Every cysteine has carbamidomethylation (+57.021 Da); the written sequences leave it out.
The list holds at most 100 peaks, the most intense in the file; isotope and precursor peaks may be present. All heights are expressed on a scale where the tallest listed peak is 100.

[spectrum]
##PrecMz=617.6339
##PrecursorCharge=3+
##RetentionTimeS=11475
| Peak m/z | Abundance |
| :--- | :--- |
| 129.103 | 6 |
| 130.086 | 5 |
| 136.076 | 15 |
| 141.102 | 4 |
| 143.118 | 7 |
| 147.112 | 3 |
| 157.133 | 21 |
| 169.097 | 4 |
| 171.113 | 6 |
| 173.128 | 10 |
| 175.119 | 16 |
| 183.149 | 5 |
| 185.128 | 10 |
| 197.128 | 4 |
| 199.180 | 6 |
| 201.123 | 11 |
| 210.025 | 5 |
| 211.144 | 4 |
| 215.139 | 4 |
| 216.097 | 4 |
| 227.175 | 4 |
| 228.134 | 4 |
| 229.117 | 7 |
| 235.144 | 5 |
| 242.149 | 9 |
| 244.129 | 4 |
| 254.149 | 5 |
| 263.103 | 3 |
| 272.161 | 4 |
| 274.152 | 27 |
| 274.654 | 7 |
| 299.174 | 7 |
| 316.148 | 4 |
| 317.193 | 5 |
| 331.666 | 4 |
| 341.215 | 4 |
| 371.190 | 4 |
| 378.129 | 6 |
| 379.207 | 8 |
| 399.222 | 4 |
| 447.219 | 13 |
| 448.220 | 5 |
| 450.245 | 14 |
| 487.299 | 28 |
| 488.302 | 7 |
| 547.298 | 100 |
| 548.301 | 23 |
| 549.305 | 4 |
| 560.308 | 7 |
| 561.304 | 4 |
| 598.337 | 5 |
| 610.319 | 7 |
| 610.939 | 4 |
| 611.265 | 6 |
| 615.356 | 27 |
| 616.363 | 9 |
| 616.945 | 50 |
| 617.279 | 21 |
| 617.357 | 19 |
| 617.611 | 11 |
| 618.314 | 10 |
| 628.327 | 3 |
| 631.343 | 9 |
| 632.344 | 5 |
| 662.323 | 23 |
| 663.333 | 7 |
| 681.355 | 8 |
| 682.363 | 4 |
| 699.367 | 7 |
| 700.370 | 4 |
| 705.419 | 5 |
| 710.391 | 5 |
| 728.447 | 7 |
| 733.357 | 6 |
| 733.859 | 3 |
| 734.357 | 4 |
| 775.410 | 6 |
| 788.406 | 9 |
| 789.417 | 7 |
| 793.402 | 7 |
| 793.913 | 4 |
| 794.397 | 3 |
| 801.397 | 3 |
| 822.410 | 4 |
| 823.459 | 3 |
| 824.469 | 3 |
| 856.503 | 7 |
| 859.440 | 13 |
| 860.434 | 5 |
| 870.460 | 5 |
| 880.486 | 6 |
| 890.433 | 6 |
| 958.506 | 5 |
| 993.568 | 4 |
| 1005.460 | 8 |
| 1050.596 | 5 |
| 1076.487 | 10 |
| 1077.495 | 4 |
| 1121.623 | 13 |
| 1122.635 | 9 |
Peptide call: VGIEAGTAFDDLDPAGFR
Probability correct: 99%
Competing matches: none
Modifications: none
Elemental formula: C82H123N21O28
Precursor error: -2.6 ppm
Intensity explained: 35%
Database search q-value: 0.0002
Fragment assignments: 129.103: a2; 175.119: y1; 274.152: y5^2+; 274.654: y5^2+ isotope; 331.666: y6^2+; 371.190: GIEA internal; 378.129: FDD internal; 379.207: y3; 399.222: b4; 450.245: y4; 547.298: y5; 548.301: y5 isotope; 549.305: y5 2nd isotope; 610.319: b7-H2O; 628.327: b7; 662.323: y6; 663.333: y6 isotope; 681.355: b8-H2O; 682.363: b8-H2O isotope; 699.367: b8; 700.370: b8 isotope; 775.410: y7; 890.433: y8; 1005.460: y9; 1076.487: b11; 1077.495: b11 isotope

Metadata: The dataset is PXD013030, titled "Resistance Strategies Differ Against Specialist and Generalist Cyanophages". Experimental condition: organism: Synechococcus; treatment: uninfected. Proteolysis was carried out with trypsin. These are HCD spectra acquired on Q Exactive.